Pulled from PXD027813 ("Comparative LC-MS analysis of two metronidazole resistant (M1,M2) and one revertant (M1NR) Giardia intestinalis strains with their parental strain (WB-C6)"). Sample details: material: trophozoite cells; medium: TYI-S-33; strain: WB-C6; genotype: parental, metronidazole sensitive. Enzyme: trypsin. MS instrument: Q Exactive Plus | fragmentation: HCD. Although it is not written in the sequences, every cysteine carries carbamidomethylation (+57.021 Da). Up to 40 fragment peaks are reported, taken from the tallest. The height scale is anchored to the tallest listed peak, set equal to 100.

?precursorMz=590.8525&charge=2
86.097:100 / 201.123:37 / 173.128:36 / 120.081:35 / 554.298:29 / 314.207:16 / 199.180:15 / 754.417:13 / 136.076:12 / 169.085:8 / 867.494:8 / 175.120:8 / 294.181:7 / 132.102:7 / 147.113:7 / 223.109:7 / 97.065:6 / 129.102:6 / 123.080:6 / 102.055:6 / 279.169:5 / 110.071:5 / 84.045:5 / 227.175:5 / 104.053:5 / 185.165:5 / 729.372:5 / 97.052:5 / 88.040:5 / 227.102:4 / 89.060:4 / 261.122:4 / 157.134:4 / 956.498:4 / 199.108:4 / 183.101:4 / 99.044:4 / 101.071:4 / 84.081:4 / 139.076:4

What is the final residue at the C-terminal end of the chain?
Lysine, i.e. K.

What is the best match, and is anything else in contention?
SLLISIPYFK
Probability correct: 99%
Runners-up: none in contention

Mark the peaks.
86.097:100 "imm L/I" / 201.123:37 "b2+" / 173.128:36 "a2+" / 120.081:35 "imm F" / 554.298:29 "y4+" / 314.207:16 "b3+" / 199.180:15 "internal-LL-CO" / 754.417:13 "y6+" / 136.076:12 "imm Y" / 169.085:8 "none" / 867.494:8 "y7+" / 175.120:8 "none" / 294.181:7 "y2+" / 132.102:7 "none" / 147.113:7 "y1+" / 223.109:7 "none" / 97.065:6 "none" / 129.102:6 "y1-H2O+" / 123.080:6 "none" / 102.055:6 "none" / 279.169:5 "none" / 110.071:5 "none" / 84.045:5 "none" / 227.175:5 "internal-LL" / 104.053:5 "none" / 185.165:5 "none" / 729.372:5 "none" / 97.052:5 "none" / 88.040:5 "none" / 227.102:4 "none" / 89.060:4 "none" / 261.122:4 "internal-PY" / 157.134:4 "none" / 956.498:4 "none" / 199.108:4 "none" / 183.101:4 "none" / 99.044:4 "none" / 101.071:4 "none" / 84.081:4 "imm K-NH3" / 139.076:4 "none"

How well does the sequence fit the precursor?
The theoretical m/z is 590.8524, which gives an error of +0.1 ppm.

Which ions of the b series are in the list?
b2 and b3.

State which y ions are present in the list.
y1, y2, y4, y6 and y7.

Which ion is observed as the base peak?
At m/z 86.097: imm L/I, corresponding to the immonium ion of leucine or isoleucine.